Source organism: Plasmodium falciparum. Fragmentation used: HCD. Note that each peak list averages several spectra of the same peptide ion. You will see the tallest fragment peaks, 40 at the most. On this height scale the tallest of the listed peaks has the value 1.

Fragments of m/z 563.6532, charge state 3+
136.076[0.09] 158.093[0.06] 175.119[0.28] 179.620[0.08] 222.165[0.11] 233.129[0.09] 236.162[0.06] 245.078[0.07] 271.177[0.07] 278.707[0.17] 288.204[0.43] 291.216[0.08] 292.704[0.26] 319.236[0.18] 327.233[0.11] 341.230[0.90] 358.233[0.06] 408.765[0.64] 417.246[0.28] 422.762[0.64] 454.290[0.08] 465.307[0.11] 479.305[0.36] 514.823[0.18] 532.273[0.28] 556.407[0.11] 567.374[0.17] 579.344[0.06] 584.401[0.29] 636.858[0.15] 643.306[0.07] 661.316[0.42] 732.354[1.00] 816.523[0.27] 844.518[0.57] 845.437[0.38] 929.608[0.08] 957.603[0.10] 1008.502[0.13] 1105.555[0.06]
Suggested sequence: [iTRAQ4plex]-GRLLPYLAEDELR [0.99]
Matched intensity: 84%; Bond coverage: 11 of 12; Order not shown by the fragments: G1-R2
Fragment assignments:
136.076	immonium Y
158.093	y1-NH3
175.119	y1
179.620	b2^2+
236.162	b3^2+
245.078	ED internal
271.177	y2-NH3
288.204	y2
292.704	b4^2+
341.230	b5^2+
358.233	b2
417.246	y3
422.762	b6^2+
454.290	b3-NH3
479.305	b7^2+
514.823	b8^2+
532.273	y4
556.407	a4
567.374	b4-NH3
579.344	b9^2+
584.401	b4
636.858	b10^2+
643.306	y5-H2O
661.316	y5
732.354	y6
816.523	a6
844.518	b6
845.437	y7
929.608	a7
957.603	b7
1008.502	y8
1105.555	y9